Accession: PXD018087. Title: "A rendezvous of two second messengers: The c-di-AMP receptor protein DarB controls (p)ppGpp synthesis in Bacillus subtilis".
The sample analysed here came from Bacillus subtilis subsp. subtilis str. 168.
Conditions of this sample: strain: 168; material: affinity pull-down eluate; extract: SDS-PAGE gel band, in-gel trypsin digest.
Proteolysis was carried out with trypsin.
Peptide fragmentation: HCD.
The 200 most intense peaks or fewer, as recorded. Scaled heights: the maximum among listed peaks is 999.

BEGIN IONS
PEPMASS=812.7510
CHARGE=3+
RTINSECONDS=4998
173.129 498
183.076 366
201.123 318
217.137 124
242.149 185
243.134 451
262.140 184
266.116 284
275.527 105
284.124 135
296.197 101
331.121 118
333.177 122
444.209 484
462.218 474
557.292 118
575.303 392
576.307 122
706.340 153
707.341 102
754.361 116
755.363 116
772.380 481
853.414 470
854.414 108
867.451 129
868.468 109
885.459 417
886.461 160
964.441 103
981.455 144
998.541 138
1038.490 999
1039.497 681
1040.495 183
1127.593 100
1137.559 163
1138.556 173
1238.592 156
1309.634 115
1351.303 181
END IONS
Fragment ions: 1038.490 (y9), 1039.497 (y9 isotope), 173.129 (a2), 444.209 (y4-H2O), 772.380 (b7), 462.218 (y4), 853.414 (y7), 243.134 (int(LE)), 885.459 (b8), 575.303 (y5), 201.123 (b2), 242.149 (int(LQ)), 262.140 (y2), 1040.495 (y9 2nd isotope), 1138.556 (y10 isotope), 1137.559 (y10), 886.461 (b8 isotope), 1238.592 (y11), 706.340 (y6), 981.455 (y8), 998.541 (b9), 867.451 (b8-H2O), 333.177 (y3), 576.307 (y5 isotope), 557.292 (y5-H2O), 754.361 (b7-H2O), 1309.634 (y12), 854.414 (y7 isotope), 964.441 (y8-NH3), 707.341 (y6 isotope), 296.197 (b3-H2O), 1127.593 (b10)
Top hit: ISLQSDQLLEATVGQFMIEADK
Posterior probability: 0.99
Modified residues: none
Chemical formula: C106H174N26O37S
Monoisotopic mass: 2435.2254 Da
Error: +2.4 ppm
Matched intensity: 85%
Backbone bonds with an ion: 15 of 21
Organism: Bacillus subtilis
Order not shown by the fragments: I1-S2, L3-Q7, D21-K22